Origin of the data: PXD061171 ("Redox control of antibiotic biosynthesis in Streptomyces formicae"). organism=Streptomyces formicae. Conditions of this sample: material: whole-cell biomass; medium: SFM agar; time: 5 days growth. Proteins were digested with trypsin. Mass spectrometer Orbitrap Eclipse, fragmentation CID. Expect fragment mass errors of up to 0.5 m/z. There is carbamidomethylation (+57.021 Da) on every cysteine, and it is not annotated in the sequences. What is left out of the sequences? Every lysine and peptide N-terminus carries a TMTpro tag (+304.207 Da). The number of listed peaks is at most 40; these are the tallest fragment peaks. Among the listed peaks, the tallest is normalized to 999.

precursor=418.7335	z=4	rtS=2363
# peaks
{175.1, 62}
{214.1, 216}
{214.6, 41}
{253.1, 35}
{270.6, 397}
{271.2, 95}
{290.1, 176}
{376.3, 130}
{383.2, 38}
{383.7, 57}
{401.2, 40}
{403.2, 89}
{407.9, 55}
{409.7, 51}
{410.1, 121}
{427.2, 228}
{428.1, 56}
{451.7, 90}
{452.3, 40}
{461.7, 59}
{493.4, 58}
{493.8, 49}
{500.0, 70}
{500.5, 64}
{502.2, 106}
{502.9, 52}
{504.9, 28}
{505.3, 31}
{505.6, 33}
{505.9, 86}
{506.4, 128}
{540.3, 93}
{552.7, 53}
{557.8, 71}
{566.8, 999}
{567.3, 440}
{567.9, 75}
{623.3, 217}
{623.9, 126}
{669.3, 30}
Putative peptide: LREQATELHDR
Reliability: confident
Modifications: only the fixed ones
Calculated mass: 1670.9025 Da
Taxon: Streptomyces formicae
Stretches of unproven order: L1-A5
Peak annotations:
| m/z | ion |
|---|---|
| 175.1 | y1 |
| 290.1 | y2 |
| 427.2 | y3 |
| 214.1 | y3(2+) |
| 540.3 | y4 |
| 270.6 | y4(2+) |
| 669.3 | y5 |
| 451.7 | b5(2+) |
| 502.2 | b6(2+) |
| 566.8 | b7(2+) |
| 623.3 | b8(2+) |
| 410.1 | y3-17 |
| 428.1 | y3+i |